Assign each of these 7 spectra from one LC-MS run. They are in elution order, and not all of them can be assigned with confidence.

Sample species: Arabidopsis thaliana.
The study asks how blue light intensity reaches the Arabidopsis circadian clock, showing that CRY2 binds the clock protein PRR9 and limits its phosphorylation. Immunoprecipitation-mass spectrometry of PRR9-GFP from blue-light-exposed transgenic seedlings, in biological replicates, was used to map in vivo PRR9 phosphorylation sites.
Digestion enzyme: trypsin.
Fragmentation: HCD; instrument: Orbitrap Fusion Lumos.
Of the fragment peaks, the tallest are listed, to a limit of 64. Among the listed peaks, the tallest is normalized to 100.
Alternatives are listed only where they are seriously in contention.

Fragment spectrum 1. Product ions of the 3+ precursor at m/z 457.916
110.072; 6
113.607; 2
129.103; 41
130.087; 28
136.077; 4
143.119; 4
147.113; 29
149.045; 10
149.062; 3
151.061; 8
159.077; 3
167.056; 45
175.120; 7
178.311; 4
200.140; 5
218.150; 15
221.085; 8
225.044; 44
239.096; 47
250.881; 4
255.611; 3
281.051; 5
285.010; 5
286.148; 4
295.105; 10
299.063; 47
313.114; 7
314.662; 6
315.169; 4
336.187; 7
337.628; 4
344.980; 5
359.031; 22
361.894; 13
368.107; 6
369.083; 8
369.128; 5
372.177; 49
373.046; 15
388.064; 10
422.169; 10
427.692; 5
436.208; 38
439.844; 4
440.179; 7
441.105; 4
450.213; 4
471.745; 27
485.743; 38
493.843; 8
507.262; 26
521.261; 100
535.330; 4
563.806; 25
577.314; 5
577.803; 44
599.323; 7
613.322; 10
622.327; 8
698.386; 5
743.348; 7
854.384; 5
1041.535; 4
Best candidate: (+57.02)-RREEDQVALAK
Estimated probability: 30%
Next best: RREE(+57.02)DQVALAK [15%]; RRE(+57.02)EDQVALAK [15%]
Precursor neutral mass: 1370.726 Da
Interpreted peaks (best match):
110.072; 6 (n/a)
113.607; 2 (n/a)
129.103; 41 (y1-H2O)
130.087; 28 (y1-NH3)
136.077; 4 (n/a)
143.119; 4 (n/a)
147.113; 29 (y1)
149.045; 10 (n/a)
149.062; 3 (n/a)
151.061; 8 (n/a)
159.077; 3 (n/a)
167.056; 45 (n/a)
175.120; 7 (n/a)
178.311; 4 (n/a)
200.140; 5 (y2-H2O)
218.150; 15 (y2)
221.085; 8 (n/a)
225.044; 44 (n/a)
239.096; 47 (n/a)
250.881; 4 (n/a)
255.611; 3 (n/a)
281.051; 5 (n/a)
285.010; 5 (n/a)
286.148; 4 (n/a)
295.105; 10 (n/a)
299.063; 47 (n/a)
313.114; 7 (n/a)
314.662; 6 (b4(2+))
315.169; 4 (n/a)
336.187; 7 (n/a)
337.628; 4 (n/a)
344.980; 5 (n/a)
359.031; 22 (n/a)
361.894; 13 (n/a)
368.107; 6 (n/a)
369.083; 8 (n/a)
369.128; 5 (n/a)
372.177; 49 (b5(2+))
373.046; 15 (n/a)
388.064; 10 (n/a)
422.169; 10 (n/a)
427.692; 5 (b6-NH3(2+))
436.208; 38 (b6(2+))
439.844; 4 (n/a)
440.179; 7 (n/a)
441.105; 4 (n/a)
450.213; 4 (n/a)
471.745; 27 (n/a)
485.743; 38 (b7(2+))
493.843; 8 (n/a)
507.262; 26 (n/a)
521.261; 100 (b8(2+))
535.330; 4 (n/a)
563.806; 25 (n/a)
577.314; 5 (n/a)
577.803; 44 (b9(2+))
599.323; 7 (n/a)
613.322; 10 (b10(2+))
622.327; 8 (n/a)
698.386; 5 (n/a)
743.348; 7 (b5)
854.384; 5 (b6-NH3)
1041.535; 4 (n/a)

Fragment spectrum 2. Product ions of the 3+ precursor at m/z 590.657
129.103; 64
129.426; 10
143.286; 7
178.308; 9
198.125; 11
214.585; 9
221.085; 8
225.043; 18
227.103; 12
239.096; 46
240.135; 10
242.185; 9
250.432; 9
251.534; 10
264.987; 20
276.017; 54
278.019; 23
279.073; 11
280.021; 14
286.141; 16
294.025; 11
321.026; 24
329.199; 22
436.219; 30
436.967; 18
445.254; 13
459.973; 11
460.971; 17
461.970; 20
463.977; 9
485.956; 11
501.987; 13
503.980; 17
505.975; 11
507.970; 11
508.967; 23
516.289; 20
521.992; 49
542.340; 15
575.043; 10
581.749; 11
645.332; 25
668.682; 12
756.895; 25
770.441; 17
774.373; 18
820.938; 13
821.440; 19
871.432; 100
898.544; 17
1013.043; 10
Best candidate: KKDGIVEKPEEAAAQR selected as M+1
Estimated probability: 99%
Share of listed intensity explained: 39%; Bond coverage: 9 of 15; Precursor neutral mass: 1768.949 Da (M+1 peak)
Interpreted peaks:
129.103; 64 (b2(2+))
129.426; 10 (n/a)
143.286; 7 (n/a)
178.308; 9 (n/a)
198.125; 11 (n/a)
214.585; 9 (n/a)
221.085; 8 (n/a)
225.043; 18 (n/a)
227.103; 12 (n/a)
239.096; 46 (n/a)
240.135; 10 (n/a)
242.185; 9 (n/a)
250.432; 9 (n/a)
251.534; 10 (n/a)
264.987; 20 (n/a)
276.017; 54 (n/a)
278.019; 23 (n/a)
279.073; 11 (n/a)
280.021; 14 (n/a)
286.141; 16 (int DGI)
294.025; 11 (n/a)
321.026; 24 (n/a)
329.199; 22 (n/a)
436.219; 30 (y8(2+))
436.967; 18 (n/a)
445.254; 13 (y4)
459.973; 11 (n/a)
460.971; 17 (n/a)
461.970; 20 (n/a)
463.977; 9 (n/a)
485.956; 11 (n/a)
501.987; 13 (n/a)
503.980; 17 (n/a)
505.975; 11 (n/a)
507.970; 11 (n/a)
508.967; 23 (n/a)
516.289; 20 (y5)
521.992; 49 (n/a)
542.340; 15 (b5)
575.043; 10 (n/a)
581.749; 11 (n/a)
645.332; 25 (y6)
668.682; 12 (n/a)
756.895; 25 (y14(2+))
770.441; 17 (b7)
774.373; 18 (y7)
820.938; 13 (y15(2+))
821.440; 19 (y15(2+) 13C)
871.432; 100 (y8)
898.544; 17 (b8)
1013.043; 10 (n/a)

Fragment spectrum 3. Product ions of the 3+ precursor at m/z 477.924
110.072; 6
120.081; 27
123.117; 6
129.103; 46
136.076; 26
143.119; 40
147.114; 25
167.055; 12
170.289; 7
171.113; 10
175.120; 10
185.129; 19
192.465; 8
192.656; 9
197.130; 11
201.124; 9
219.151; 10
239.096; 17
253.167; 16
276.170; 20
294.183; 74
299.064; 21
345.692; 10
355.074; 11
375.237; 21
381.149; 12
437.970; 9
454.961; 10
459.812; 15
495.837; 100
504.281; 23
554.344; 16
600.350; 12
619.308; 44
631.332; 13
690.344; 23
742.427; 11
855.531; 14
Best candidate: (+57.02)-IRVQTSADEVTR
Estimated probability: 80%
Precursor neutral mass: 1430.750 Da
Interpreted peaks:
110.072; 6 (n/a)
120.081; 27 (n/a)
123.117; 6 (n/a)
129.103; 46 (n/a)
136.076; 26 (n/a)
143.119; 40 (a1)
147.114; 25 (n/a)
167.055; 12 (n/a)
170.289; 7 (n/a)
171.113; 10 (b1)
175.120; 10 (y1)
185.129; 19 (n/a)
192.465; 8 (n/a)
192.656; 9 (n/a)
197.130; 11 (n/a)
201.124; 9 (n/a)
219.151; 10 (n/a)
239.096; 17 (n/a)
253.167; 16 (n/a)
276.170; 20 (y2)
294.183; 74 (n/a)
299.064; 21 (n/a)
345.692; 10 (n/a)
355.074; 11 (n/a)
375.237; 21 (y3)
381.149; 12 (n/a)
437.970; 9 (n/a)
454.961; 10 (n/a)
459.812; 15 (n/a)
495.837; 100 (n/a)
504.281; 23 (y4)
554.344; 16 (b4)
600.350; 12 (n/a)
619.308; 44 (y5)
631.332; 13 (y11(2+))
690.344; 23 (y6)
742.427; 11 (b6)
855.531; 14 (n/a)

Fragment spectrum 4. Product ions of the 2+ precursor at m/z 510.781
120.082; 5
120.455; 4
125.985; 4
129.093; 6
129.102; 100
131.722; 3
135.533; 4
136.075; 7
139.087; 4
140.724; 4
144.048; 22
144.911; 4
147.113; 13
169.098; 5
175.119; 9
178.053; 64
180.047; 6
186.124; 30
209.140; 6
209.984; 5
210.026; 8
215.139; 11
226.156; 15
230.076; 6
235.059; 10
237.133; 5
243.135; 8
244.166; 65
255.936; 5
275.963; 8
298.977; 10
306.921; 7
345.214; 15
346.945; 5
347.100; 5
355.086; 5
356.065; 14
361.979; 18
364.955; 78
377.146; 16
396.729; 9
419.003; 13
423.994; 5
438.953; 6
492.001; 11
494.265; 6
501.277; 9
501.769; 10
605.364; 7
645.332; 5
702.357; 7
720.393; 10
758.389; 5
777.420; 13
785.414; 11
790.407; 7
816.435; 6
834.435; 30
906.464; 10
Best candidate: GKNDFLTPK selected as M+1
Estimated probability: 99%
Share of listed intensity explained: 42%; Bond coverage: 6 of 8; Precursor neutral mass: 1019.547 Da (M+1 peak)
Interpreted peaks:
120.082; 5 (Imm-F)
120.455; 4 (n/a)
125.985; 4 (n/a)
129.093; 6 (n/a)
129.102; 100 (y1-H2O)
131.722; 3 (n/a)
135.533; 4 (n/a)
136.075; 7 (n/a)
139.087; 4 (n/a)
140.724; 4 (n/a)
144.048; 22 (n/a)
144.911; 4 (n/a)
147.113; 13 (y1)
169.098; 5 (b2-NH3)
175.119; 9 (n/a)
178.053; 64 (n/a)
180.047; 6 (n/a)
186.124; 30 (b2)
209.140; 6 (n/a)
209.984; 5 (n/a)
210.026; 8 (n/a)
215.139; 11 (n/a)
226.156; 15 (y2-H2O)
230.076; 6 (n/a)
235.059; 10 (n/a)
237.133; 5 (n/a)
243.135; 8 (n/a)
244.166; 65 (y2)
255.936; 5 (n/a)
275.963; 8 (n/a)
298.977; 10 (n/a)
306.921; 7 (n/a)
345.214; 15 (y3)
346.945; 5 (n/a)
347.100; 5 (n/a)
355.086; 5 (n/a)
356.065; 14 (n/a)
361.979; 18 (n/a)
364.955; 78 (n/a)
377.146; 16 (int NDF)
396.729; 9 (n/a)
419.003; 13 (n/a)
423.994; 5 (n/a)
438.953; 6 (n/a)
492.001; 11 (n/a)
494.265; 6 (n/a)
501.277; 9 (prec-H2O(2+))
501.769; 10 (prec-NH3(2+))
605.364; 7 (y5)
645.332; 5 (n/a)
702.357; 7 (n/a)
720.393; 10 (y6)
758.389; 5 (b7-H2O)
777.420; 13 (n/a)
785.414; 11 (n/a)
790.407; 7 (n/a)
816.435; 6 (n/a)
834.435; 30 (y7)
906.464; 10 (n/a)

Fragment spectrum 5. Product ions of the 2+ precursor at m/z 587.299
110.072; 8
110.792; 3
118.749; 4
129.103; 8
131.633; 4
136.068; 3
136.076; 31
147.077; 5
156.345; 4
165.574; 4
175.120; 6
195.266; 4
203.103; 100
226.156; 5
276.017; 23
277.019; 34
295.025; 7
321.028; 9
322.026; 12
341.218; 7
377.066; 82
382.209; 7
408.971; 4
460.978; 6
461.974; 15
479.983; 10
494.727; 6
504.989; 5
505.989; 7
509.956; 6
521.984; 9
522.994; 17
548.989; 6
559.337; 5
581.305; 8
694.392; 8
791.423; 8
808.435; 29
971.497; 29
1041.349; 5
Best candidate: KPSPGNLNYPS
Estimated probability: 99%
Share of listed intensity explained: 40%; Bond coverage: 5 of 10; Precursor neutral mass: 1172.583 Da
Interpreted peaks:
110.072; 8 (n/a)
110.792; 3 (n/a)
118.749; 4 (n/a)
129.103; 8 (n/a)
131.633; 4 (n/a)
136.068; 3 (n/a)
136.076; 31 (Imm-Y)
147.077; 5 (n/a)
156.345; 4 (n/a)
165.574; 4 (n/a)
175.120; 6 (n/a)
195.266; 4 (n/a)
203.103; 100 (y2)
226.156; 5 (b2)
276.017; 23 (n/a)
277.019; 34 (n/a)
295.025; 7 (n/a)
321.028; 9 (n/a)
322.026; 12 (n/a)
341.218; 7 (n/a)
377.066; 82 (n/a)
382.209; 7 (int PGNL)
408.971; 4 (n/a)
460.978; 6 (n/a)
461.974; 15 (n/a)
479.983; 10 (n/a)
494.727; 6 (n/a)
504.989; 5 (n/a)
505.989; 7 (n/a)
509.956; 6 (n/a)
521.984; 9 (n/a)
522.994; 17 (n/a)
548.989; 6 (n/a)
559.337; 5 (n/a)
581.305; 8 (b6)
694.392; 8 (b7)
791.423; 8 (n/a)
808.435; 29 (b8)
971.497; 29 (b9)
1041.349; 5 (n/a)

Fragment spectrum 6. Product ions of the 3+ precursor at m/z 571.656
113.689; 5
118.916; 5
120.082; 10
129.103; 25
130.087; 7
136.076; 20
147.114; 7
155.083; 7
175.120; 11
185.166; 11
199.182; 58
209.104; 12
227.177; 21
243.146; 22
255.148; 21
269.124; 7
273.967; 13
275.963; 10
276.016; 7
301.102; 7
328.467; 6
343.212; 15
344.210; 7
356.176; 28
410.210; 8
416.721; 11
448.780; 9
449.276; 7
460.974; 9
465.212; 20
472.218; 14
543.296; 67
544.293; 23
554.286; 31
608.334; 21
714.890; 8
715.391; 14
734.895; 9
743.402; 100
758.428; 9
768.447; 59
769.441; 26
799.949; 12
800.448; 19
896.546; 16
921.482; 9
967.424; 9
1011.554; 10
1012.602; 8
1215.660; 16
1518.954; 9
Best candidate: LLGGGVGFDKPEAKPAR selected as M+1
Estimated probability: 99%
Share of listed intensity explained: 49%; Bond coverage: 9 of 16; Precursor neutral mass: 1711.946 Da (M+1 peak)
Interpreted peaks:
113.689; 5 (n/a)
118.916; 5 (n/a)
120.082; 10 (Imm-F)
129.103; 25 (n/a)
130.087; 7 (n/a)
136.076; 20 (n/a)
147.114; 7 (n/a)
155.083; 7 (n/a)
175.120; 11 (y1)
185.166; 11 (n/a)
199.182; 58 (a2)
209.104; 12 (n/a)
227.177; 21 (b2)
243.146; 22 (n/a)
255.148; 21 (n/a)
269.124; 7 (n/a)
273.967; 13 (n/a)
275.963; 10 (n/a)
276.016; 7 (n/a)
301.102; 7 (n/a)
328.467; 6 (n/a)
343.212; 15 (y3)
344.210; 7 (n/a)
356.176; 28 (n/a)
410.210; 8 (n/a)
416.721; 11 (n/a)
448.780; 9 (y8(2+))
449.276; 7 (n/a)
460.974; 9 (n/a)
465.212; 20 (n/a)
472.218; 14 (n/a)
543.296; 67 (n/a)
544.293; 23 (n/a)
554.286; 31 (n/a)
608.334; 21 (y11(2+))
714.890; 8 (y14(2+))
715.391; 14 (y14(2+) 13C)
734.895; 9 (y15-NH3(2+))
743.402; 100 (y15(2+))
758.428; 9 (n/a)
768.447; 59 (y7)
769.441; 26 (b16(2+))
799.949; 12 (y16(2+))
800.448; 19 (y16(2+) 13C)
896.546; 16 (y8)
921.482; 9 (n/a)
967.424; 9 (n/a)
1011.554; 10 (y9)
1012.602; 8 (n/a)
1215.660; 16 (y11)
1518.954; 9 (n/a)

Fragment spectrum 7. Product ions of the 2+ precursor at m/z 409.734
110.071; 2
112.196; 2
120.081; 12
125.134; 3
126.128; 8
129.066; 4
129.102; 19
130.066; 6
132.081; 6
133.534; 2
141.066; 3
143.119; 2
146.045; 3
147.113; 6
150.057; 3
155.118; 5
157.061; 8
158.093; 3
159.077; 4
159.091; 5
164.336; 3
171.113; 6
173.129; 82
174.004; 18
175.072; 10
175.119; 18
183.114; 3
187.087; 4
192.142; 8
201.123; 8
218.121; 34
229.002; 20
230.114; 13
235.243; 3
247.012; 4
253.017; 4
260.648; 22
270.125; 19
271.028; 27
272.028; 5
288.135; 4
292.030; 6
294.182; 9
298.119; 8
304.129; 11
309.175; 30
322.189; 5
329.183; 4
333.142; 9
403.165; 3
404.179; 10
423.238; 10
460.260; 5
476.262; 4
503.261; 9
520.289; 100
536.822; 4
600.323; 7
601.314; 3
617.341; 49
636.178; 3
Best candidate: SLPPTFR selected as M+1
Estimated probability: 98%
Share of listed intensity explained: 49%; Bond coverage: 5 of 6; Precursor neutral mass: 817.453 Da (M+1 peak)
Interpreted peaks:
110.071; 2 (n/a)
112.196; 2 (n/a)
120.081; 12 (Imm-F)
125.134; 3 (n/a)
126.128; 8 (n/a)
129.066; 4 (n/a)
129.102; 19 (n/a)
130.066; 6 (n/a)
132.081; 6 (n/a)
133.534; 2 (n/a)
141.066; 3 (n/a)
143.119; 2 (n/a)
146.045; 3 (n/a)
147.113; 6 (n/a)
150.057; 3 (n/a)
155.118; 5 (n/a)
157.061; 8 (n/a)
158.093; 3 (y1-NH3)
159.077; 4 (n/a)
159.091; 5 (n/a)
164.336; 3 (n/a)
171.113; 6 (n/a)
173.129; 82 (a2)
174.004; 18 (n/a)
175.072; 10 (n/a)
175.119; 18 (y1)
183.114; 3 (b2-H2O)
187.087; 4 (n/a)
192.142; 8 (n/a)
201.123; 8 (b2)
218.121; 34 (n/a)
229.002; 20 (n/a)
230.114; 13 (n/a)
235.243; 3 (n/a)
247.012; 4 (n/a)
253.017; 4 (n/a)
260.648; 22 (y4(2+))
270.125; 19 (n/a)
271.028; 27 (n/a)
272.028; 5 (n/a)
288.135; 4 (n/a)
292.030; 6 (n/a)
294.182; 9 (n/a)
298.119; 8 (n/a)
304.129; 11 (n/a)
309.175; 30 (y5(2+))
322.189; 5 (y2)
329.183; 4 (n/a)
333.142; 9 (n/a)
403.165; 3 (n/a)
404.179; 10 (n/a)
423.238; 10 (y3)
460.260; 5 (n/a)
476.262; 4 (n/a)
503.261; 9 (y4-NH3)
520.289; 100 (y4)
536.822; 4 (n/a)
600.323; 7 (n/a)
601.314; 3 (n/a)
617.341; 49 (y5)
636.178; 3 (n/a)